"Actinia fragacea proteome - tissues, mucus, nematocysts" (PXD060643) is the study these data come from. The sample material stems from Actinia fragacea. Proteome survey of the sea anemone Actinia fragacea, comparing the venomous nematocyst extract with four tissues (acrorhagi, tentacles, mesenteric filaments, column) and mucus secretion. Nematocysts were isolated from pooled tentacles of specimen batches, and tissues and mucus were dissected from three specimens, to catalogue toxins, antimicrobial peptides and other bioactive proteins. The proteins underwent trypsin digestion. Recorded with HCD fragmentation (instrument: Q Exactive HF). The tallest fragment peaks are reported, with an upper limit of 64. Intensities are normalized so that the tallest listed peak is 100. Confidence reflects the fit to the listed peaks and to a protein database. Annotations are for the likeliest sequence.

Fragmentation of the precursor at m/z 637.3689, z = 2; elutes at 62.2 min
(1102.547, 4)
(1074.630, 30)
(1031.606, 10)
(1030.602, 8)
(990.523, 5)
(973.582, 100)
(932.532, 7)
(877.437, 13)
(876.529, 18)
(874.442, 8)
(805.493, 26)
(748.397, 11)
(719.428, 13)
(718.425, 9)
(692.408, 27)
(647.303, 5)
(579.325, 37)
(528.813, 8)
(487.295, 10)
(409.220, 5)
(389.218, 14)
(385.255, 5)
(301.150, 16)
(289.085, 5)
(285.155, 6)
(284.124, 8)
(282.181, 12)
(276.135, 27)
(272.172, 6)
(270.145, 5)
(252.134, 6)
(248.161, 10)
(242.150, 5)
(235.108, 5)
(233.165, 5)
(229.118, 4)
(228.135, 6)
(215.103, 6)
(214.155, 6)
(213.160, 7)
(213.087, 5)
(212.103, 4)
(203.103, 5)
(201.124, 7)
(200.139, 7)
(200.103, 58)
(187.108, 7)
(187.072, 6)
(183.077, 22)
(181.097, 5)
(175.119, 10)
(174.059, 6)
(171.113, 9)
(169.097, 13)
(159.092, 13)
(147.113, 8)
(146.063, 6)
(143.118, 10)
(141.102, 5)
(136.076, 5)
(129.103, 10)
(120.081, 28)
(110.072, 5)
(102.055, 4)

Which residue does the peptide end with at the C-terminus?
Arginine, R.

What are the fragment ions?
y(1) = 175.119 | y(3) = 409.220 | y(5) = 579.325 | y(6) = 692.408 | y(7) = 805.493 | y(8) = 876.529 | y(9) = 973.582 | y(9) 2+ = 487.295 | y(10) = 1074.630 | b(2) = 200.103 | b(3) = 301.150 | y(10)-H2O 2+ = 528.813 | b(2)-NH3 = 183.077 | b(3)-NH3 = 284.124 | internal PA-CO = 141.102 | internal LG-CO = 143.118 | internal PA = 169.097 | internal LG = 171.113 | internal LS = 201.124 | internal SF = 235.108 | internal TPA-H2O = 252.134 | internal TPA = 270.145 | internal PAI = 282.181 | Imm-F = 120.081

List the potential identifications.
{"AQTPAILGLSFR": 0.99}

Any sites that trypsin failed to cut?
Missed sites: 0.